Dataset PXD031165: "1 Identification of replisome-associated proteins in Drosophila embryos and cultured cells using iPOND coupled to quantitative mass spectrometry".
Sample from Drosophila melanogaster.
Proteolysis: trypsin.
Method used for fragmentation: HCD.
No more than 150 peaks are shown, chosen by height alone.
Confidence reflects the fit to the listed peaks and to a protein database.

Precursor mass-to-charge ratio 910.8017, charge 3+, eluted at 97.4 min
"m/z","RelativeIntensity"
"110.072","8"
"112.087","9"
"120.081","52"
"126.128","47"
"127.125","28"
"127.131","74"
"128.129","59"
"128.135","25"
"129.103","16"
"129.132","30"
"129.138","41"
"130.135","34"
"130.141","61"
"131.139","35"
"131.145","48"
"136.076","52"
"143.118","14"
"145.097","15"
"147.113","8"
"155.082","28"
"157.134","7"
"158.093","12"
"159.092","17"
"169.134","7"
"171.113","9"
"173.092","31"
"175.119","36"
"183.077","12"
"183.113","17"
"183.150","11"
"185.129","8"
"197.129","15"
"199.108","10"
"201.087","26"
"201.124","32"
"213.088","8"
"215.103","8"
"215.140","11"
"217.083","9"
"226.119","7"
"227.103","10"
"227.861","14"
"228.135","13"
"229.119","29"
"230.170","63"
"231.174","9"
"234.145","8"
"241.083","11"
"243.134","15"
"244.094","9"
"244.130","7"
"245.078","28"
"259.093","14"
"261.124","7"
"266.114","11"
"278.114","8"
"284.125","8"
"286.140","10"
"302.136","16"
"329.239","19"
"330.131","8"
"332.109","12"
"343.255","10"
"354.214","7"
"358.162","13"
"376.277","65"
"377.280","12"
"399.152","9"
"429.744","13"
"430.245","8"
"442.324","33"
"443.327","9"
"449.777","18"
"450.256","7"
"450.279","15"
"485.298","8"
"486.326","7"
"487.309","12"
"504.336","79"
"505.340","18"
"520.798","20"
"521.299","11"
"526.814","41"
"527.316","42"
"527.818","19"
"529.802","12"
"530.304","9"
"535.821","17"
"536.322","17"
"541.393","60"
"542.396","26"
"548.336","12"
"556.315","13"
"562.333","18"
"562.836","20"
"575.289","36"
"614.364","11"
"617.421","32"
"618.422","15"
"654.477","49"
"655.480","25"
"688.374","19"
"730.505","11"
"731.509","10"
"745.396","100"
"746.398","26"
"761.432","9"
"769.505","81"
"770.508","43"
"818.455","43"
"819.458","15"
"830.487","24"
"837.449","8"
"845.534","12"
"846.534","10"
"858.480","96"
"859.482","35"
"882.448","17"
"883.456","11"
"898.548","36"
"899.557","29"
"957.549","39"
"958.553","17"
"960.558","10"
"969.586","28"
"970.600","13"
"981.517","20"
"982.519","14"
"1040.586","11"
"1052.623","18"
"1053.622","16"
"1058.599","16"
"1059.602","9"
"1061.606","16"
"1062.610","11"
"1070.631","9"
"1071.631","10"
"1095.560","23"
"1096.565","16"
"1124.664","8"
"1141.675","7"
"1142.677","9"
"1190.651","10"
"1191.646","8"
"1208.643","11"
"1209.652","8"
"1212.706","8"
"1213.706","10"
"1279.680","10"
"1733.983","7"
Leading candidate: (+229.16)-TEDIGIVTAEEALNYGFSGVM(+15.99)LR (confidence 0.90)
Modified residues: a TMT 6/10/11-plex tag on the N-terminus and oxidation on M21
Elemental formula: C117[13C]4H193N28[15N]O40S
Monoisotopic mass: 2729.3785 Da
Mass error: +1.8 ppm
From protein: Complex I-49kD (ND-49, Q9V4E0)
Organism: Drosophila melanogaster
Stretches of unproven order: T1-D3, A9-Y15, G16-L22
Peak annotations: {"745.40": "b5", "858.48": "b6", "127.13": "tag reporter", "230.17": "whole tag", "130.14": "tag reporter", "128.13": "tag reporter", "136.08": "Imm-Y", "120.08": "Imm-F", "131.15": "tag reporter", "126.13": "tag reporter", "818.46": "y8-CH4SO", "129.14": "tag reporter", "957.55": "b7", "575.29": "b3", "175.12": "y1", "131.14": "tag reporter", "859.48": "b6 M+1", "130.14": "tag reporter", "129.13": "tag reporter", "127.13": "tag reporter", "746.40": "b5 M+1", "128.14": "tag reporter", "830.49": "a6", "1095.56": "y10-CH4SO", "981.52": "y9-CH4SO", "688.37": "b4", "958.55": "b7 M+1", "882.45": "y8", "1096.57": "y10-CH4SO M+1", "302.14": "internal-TAE", "1058.60": "b8", "819.46": "y8-CH4SO M+1", "982.52": "y9-CH4SO M+1", "358.16": "internal-EDI", "158.09": "y1-NH3", "614.36": "y6-CH4SO", "1040.59": "b8-H2O", "1208.64": "y11-CH4SO", "883.46": "y8 M+1", "286.14": "internal-DIG", "1279.68": "y12-CH4SO", "231.17": "whole tag M+1", "761.43": "y7-CH4SO", "1059.60": "b8 M+1", "112.09": "Imm-R-NH3", "330.13": "internal-AEE", "284.13": "internal-TAE-H2O", "1209.65": "y11-CH4SO M+1", "244.13": "internal-SGV", "226.12": "internal-SGV-H2O"}